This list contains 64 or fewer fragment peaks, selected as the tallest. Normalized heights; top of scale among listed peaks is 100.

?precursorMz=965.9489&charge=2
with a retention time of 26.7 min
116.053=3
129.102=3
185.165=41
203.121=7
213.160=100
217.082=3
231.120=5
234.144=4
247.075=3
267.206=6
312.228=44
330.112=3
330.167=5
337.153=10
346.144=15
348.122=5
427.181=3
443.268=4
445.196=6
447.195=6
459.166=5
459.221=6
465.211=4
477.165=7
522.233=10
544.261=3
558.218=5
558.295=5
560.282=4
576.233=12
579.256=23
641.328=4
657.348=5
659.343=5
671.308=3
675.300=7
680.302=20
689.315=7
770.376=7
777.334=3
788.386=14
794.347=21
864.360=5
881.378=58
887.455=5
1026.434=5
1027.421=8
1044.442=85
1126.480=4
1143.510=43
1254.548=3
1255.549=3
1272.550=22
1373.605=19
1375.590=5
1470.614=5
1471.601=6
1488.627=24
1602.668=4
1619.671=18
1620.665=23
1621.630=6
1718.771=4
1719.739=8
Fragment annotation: y2 = 234.144; y3 = 337.153; y4 = 465.211; y5 = 522.233; y6 = 579.256; y7 = 680.302; y8 = 794.347; y9 = 881.378; y10 = 1044.442; y11 = 1143.510; y12 = 1272.550; y13 = 1373.605; y14 = 1488.627; y15 = 1619.671; b2 = 213.160; b3 = 312.228; b4 = 443.268; b5 = 558.295; b6 = 659.343; b7 = 788.386; b8 = 887.455; y1-H2O = 129.102; y10-H2O = 1026.434; y10-NH3 = 1027.421; y11-NH3 = 1126.480; y12-H2O = 1254.548; y14-H2O = 1470.614; y14-NH3 = 1471.601; b6-H2O = 641.328; b7-H2O = 770.376; a2 = 185.165; internal DT = 217.082; internal MD = 247.075; internal MDT-H2O = 330.112; internal TEV = 330.167; internal VMD = 346.144; internal MDT = 348.122; internal DTEV = 445.196; internal MDTE = 477.165; y12-H2O isotope = 1255.549; y15 isotope = 1620.665
Suggested sequence: VLVMDTEVYSNTGGQCSK - high
Modifications: none
Precursor error: +1.1 ppm
Bonds covered: 15 of 17
Species: Akkermansia muciniphila
Observed mass: 1929.883 Da

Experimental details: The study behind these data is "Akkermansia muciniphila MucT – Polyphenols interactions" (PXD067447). The sample originates from Akkermansia muciniphila ATCC BAA-835. Sample conditions: strain: MucT (ATCC BAA-835); material: cells; medium: basal medium; treatment: vehicle control; time: 21 h. Enzyme used for proteolysis: trypsin. Instrument = Orbitrap Exploris 480; fragmentation = HCD.